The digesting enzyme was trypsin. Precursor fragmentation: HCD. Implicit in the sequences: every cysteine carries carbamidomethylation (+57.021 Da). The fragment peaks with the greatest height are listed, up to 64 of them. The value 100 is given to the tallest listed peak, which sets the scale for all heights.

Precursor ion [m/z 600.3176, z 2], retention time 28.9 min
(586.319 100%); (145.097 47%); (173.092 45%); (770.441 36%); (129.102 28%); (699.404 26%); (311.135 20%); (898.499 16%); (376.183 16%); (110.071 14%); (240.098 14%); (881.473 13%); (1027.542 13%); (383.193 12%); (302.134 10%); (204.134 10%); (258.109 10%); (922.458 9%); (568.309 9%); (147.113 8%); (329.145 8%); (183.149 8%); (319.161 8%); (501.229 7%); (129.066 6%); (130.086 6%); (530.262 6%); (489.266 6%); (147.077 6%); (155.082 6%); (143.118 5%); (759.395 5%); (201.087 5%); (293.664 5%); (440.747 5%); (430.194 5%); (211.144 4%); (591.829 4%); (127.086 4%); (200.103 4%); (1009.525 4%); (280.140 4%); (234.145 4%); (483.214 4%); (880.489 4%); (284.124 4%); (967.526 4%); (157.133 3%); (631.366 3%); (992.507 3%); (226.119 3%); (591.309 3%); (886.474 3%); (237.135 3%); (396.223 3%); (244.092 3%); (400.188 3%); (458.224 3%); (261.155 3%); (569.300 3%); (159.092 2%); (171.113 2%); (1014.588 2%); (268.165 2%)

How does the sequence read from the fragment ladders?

Neutral mass 1198.621 Da (precursor m/z 600.3176, 2+).

y ladder from the C-terminus, baseline water + proton = 19.018:
y1 147.113: +128.095 = K
y2 204.134: +57.021 = G
y3 319.161: +115.027 = maybe D
y4 376.183: +57.022 = G
y5 489.266: +113.083 = L/I
y6 586.319: +97.053 = P
y7 699.404: +113.085 = L/I
y8 770.441: +71.037 = A
y9 898.499: +128.058 = Q
y10 1027.542: +129.043 = E
From: last y ion; to: whole peptide (MH+); difference: 172.09 = tentatively A + T, order unknown

The b series is read from the N-terminus and starts from a proton (1.007):
b2 173.092: +172.085 = tentatively A + T, order unknown
b3 302.134: +129.042 = E
b4 430.194: +128.060 = Q
b5 501.229: +71.035 = A
b? 881.473: +380.244 = a gap that this step does not resolve
Taking water and the last b ion from MH+ leaves 300.14 = a gap that this step does not resolve

What the steps support is [172.085]EQALPLG[115.027]GK; they leave the rest open. Mass does not tell L from I, so L stands for either.

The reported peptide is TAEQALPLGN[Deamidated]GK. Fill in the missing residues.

172.085 Da is TA, whose residues add up to 172.085.
115.027 Da is N[Deamidated], whose residues add up to 115.027.
Its calculated mass is 1198.619 Da, and the precursor gives 1198.621.

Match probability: 0.90
What each peak is: 147.113 [y1] | 204.134 [y2] | 319.161 [y3] | 376.183 [y4] | 489.266 [y5] | 586.319 [y6] | 293.664 [y6²⁺] | 699.404 [y7] | 770.441 [y8] | 898.499 [y9] | 1027.542 [y10] | 173.092 [b2] | 302.134 [b3] | 430.194 [b4] | 501.229 [b5] | 881.473 [b9] | 129.102 [y1-H2O] | 130.086 [y1-NH3] | 1009.525 [y10-H2O] | 155.082 [b2-H2O] | 284.124 [b3-H2O] | 145.097 [a2] | 591.309 [precursor-H2O²⁺] | 143.118 [internal LG-CO] | 171.113 [internal LG] | 183.149 [internal LP-CO] | 200.103 [internal QA] | 201.087 [internal AE] | 211.144 [internal LP] | 240.098 [internal EQ-H2O] | 258.109 [internal EQ] | 268.165 [internal PLG] | 311.135 [internal AEQ-H2O] | 329.145 [internal AEQ] | 383.193 [internal PLGN[Deamidated]]